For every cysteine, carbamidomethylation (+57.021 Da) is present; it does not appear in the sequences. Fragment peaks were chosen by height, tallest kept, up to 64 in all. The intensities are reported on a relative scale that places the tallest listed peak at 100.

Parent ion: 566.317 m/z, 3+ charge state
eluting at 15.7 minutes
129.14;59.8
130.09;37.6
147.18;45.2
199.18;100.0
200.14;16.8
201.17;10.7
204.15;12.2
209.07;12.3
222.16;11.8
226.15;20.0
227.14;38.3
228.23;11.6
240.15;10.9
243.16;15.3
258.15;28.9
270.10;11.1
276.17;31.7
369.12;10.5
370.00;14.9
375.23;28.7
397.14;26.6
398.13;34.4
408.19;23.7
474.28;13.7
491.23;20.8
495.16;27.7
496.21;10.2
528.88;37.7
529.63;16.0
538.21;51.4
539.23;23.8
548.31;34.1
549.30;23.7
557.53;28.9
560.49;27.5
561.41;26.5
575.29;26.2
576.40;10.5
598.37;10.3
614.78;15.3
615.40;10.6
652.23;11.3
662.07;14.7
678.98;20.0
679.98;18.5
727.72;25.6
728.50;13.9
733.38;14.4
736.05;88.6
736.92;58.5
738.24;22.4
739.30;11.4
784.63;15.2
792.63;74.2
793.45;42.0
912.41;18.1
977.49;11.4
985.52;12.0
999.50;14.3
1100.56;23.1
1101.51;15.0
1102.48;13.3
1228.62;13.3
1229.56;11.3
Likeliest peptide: ILNKKTCTYTVVEK
ID confidence: very strong, 99%
PTMs: only the fixed ones
Formula: C75H129N19O23S
Calculated mass: 1695.9229 Da
Explained intensity: 48%
Bonds covered: 11 of 13
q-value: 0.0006
Residues whose order the peaks leave open: C7-Y9
Assigned peaks: 129.14 y1-18 | 147.18 y1 | 199.18 a2 | 227.14 b2 | 258.15 y2-18 | 276.17 y2 | 375.23 y3 | 474.28 y4 | 491.23 y12^3 or y8-18^2 | 528.88 y13^3 | 560.49 parent-18^3 | 575.29 y5 | 576.40 y5 13C | 614.78 y10^2 | 662.07 b11^2 | 678.98 y11^2 | 736.05 y12^2 | 792.63 y13^2 | 999.50 y8 | 1100.56 y9 | 1101.51 y9 13C | 1228.62 y10 | 1229.56 y10 13C

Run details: Sample from Sus scrofa domesticus. Proteolytic enzyme: trypsin. Fragmented using HCD. Fragments were measured at unit resolution, so match them within 0.5 m/z.